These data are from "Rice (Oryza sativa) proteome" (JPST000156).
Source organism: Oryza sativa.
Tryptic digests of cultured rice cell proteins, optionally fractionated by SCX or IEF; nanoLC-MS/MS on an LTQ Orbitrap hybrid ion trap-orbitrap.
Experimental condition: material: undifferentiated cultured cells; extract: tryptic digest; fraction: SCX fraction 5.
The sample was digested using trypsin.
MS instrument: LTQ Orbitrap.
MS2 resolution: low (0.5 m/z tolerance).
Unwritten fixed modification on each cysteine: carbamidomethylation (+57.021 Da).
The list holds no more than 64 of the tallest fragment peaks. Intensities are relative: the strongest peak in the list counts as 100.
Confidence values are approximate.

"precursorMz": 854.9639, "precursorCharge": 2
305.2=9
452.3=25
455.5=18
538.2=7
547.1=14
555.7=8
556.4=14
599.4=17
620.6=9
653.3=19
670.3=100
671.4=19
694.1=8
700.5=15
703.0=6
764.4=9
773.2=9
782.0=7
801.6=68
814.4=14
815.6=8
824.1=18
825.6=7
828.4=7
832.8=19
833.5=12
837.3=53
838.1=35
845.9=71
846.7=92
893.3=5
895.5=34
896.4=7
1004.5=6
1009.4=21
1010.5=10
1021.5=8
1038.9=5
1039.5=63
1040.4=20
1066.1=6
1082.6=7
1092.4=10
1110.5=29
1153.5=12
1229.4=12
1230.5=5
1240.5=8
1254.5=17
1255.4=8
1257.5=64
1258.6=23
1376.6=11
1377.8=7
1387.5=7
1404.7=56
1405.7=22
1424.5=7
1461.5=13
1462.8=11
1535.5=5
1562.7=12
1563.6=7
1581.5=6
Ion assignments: y3 (305.2) | y4 (452.3) | b4 (455.5) | b5-18 (538.2) | b10^2 (555.7) | b5 (556.4) | y5 (599.4) | b6-17 (653.3) | b6 (670.3) | b6 13C (671.4) | y6 (700.5) | b12^2 (703.0) | b14^2 (782.0) | y7 (814.4) | y7 13C (815.6) | p-18^2 (845.9) | b8 (895.5) | b8 13C (896.4) | b9 (1009.4) | b9 13C (1010.5) | y9-18 (1021.5) | y9 (1039.5) | y9 13C (1040.4) | a10 (1082.6) | b10 (1110.5) | y10 (1153.5) | b11-17 (1240.5) | b11 (1257.5) | b11 13C (1258.6) | b12 (1404.7) | b12 13C (1405.7) | b14 (1562.7) | b14 13C (1563.6)
Proposed sequence: RQAVTNPQNTFFGTK
Match confidence: 99%
Alternatives: n/a
Mods: none; Monoisotopic mass: 1707.8693 Da; Matched intensity: 60%; Residues whose order the peaks leave open: R1-V4, P7-Q8, G13-T14